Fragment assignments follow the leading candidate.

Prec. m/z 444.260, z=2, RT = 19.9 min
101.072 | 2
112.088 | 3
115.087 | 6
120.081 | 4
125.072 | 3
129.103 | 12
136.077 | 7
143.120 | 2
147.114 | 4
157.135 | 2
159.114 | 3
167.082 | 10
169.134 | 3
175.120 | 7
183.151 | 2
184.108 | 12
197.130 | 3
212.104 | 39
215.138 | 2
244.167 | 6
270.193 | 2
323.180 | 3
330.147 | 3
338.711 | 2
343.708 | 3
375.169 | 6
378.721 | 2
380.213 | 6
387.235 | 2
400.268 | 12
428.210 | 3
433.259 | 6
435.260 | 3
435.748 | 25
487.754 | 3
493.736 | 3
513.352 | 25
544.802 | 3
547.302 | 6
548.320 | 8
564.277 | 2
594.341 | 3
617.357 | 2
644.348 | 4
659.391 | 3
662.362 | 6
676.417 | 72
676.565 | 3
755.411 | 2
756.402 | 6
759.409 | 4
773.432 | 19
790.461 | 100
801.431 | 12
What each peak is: y6+ at 790.461 | y5+ at 676.417 | b2+ at 212.104 | prec-NH3++ at 435.748 | y4+ at 513.352 | y6-NH3+ at 773.432 | a2+ at 184.108 | y3+ at 400.268 | y1-H2O+ at 129.103 | imm Y at 136.077 | internal-NYIR at 547.302 | b3+ at 375.169 | internal-YIR at 433.259 | y2+ at 244.167 | y1+ at 147.114 | b5+ at 644.348 | prec-H2O++ at 435.260 | y5-NH3+ at 659.391 | imm R-NH3 at 112.088 | y5++ at 338.711 | internal-IR at 270.193
Interpretation: PNYIRPK [very high]
Modifications: none
Molecular formula: C41H66N12O10
Monoisotopic mass: 886.5025 Da
Matched intensity: 74%
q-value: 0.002
Observed mass: 886.505 Da
Order taken from the database: none

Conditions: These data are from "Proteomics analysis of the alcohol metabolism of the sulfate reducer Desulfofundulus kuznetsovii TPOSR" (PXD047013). Sample from Desulfofundulus sp. TPOSR. Sample conditions: strain: TPOSR (DSM 110707); genome: GCF_011393055.1; material: cells; treatment: lactate (20 mM) as electron donor; time: mid-exponential phase. Proteins were cut into peptides with trypsin. Fragmentation: HCD; instrument: Orbitrap Exploris 480.